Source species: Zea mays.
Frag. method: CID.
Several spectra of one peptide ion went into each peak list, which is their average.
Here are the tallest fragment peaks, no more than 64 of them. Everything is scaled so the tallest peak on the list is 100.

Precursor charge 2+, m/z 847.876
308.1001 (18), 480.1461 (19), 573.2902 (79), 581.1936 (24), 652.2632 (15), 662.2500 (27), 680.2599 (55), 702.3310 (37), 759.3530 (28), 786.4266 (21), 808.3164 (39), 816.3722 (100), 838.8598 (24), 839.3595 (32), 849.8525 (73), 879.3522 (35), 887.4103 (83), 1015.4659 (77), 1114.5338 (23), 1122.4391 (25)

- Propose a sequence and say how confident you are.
  FC[Carbamidomethyl]GDTVQAGGEPSDVR
ID confidence: near certain

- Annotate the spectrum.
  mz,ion
573.2902,y5
702.3310,y6
759.3530,y7
816.3722,y8
887.4103,y9
1015.4659,y10
1114.5338,y11
308.1001,b2
480.1461,b4
581.1936,b5
680.2599,b6
808.3164,b7
879.3522,b8
1122.4391,b11
662.2500,b6-H2O
652.2632,a6
838.8598,precursor-H2O^2
839.3595,precursor-H2O^2 M+1

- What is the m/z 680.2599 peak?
  The annotation at m/z 680.2599 is b6, which stands for the first 6 residues (FCGDTV), charge 1+.

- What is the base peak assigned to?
  mz=816.3722; ion=y8; description=the last 8 residues (GGEPSDVR), charge 1+

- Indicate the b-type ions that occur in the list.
  b2, b4, b5, b6, b7, b8 and b11.